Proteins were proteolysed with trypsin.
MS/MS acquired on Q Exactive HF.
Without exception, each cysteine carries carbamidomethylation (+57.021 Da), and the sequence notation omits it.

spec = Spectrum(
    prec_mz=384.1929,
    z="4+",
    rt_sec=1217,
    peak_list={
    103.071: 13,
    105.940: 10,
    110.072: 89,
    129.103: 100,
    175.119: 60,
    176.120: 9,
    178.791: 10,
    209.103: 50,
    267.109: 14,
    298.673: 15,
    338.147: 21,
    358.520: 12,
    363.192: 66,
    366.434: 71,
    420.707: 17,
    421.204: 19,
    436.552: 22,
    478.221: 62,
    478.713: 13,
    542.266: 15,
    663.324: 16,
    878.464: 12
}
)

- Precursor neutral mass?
  It comes to 1532.742 Da, via (m/z − 1.00728) × 4.

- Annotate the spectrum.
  [(175.12, "y1"), (298.67, "y4²⁺"), (363.19, "y5²⁺"), (420.71, "y6²⁺"), (478.22, "y7²⁺"), (542.27, "y8²⁺"), (663.32, "y10²⁺"), (366.43, "y11⁴⁺"), (209.10, "b2"), (338.15, "b3"), (267.11, "HE internal"), (110.07, "immonium H"), (176.12, "y1 13C")]

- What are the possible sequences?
  * AHELKDDEHQRR - 99%